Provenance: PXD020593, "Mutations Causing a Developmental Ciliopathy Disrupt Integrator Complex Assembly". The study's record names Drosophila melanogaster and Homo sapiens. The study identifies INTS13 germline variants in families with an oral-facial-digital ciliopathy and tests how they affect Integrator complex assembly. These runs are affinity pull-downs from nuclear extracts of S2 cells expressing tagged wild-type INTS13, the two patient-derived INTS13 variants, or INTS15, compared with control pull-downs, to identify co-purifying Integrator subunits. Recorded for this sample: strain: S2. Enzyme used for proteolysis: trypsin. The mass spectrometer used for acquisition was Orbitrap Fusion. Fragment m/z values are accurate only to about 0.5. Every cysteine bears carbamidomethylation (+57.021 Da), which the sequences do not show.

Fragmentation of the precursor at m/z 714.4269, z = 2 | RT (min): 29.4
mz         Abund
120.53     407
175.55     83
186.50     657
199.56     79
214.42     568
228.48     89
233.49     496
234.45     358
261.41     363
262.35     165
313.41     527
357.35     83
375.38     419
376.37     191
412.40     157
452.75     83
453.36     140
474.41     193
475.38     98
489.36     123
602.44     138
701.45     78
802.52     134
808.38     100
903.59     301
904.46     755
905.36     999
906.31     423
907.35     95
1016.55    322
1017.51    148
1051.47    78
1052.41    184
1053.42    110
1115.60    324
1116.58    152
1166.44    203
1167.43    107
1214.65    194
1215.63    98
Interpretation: NVVVLTTVLNEVK (prob. 99%)
Theoretical neutral mass: 1426.8395 Da
Share of listed intensity explained: 39%
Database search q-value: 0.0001
Observed mass: 1426.839 Da
Order not fixed by the main ion series: N1-V2, E11-K13
Assigned peaks:
214.42	b_2+
313.41	b_3+
357.35	y_3-H2O+
375.38	y_3+
412.40	b_4+
452.75	y_8++
489.36	y_4+
602.44	y_5+
701.45	y_6+
802.52	y_7+
808.38	b_8-H2O+
903.59	y_8+
1016.55	y_9+
1017.51	y_9+ 13C
1115.60	y_10+
1116.58	y_10+ 13C
1214.65	y_11+
1215.63	y_11+ 13C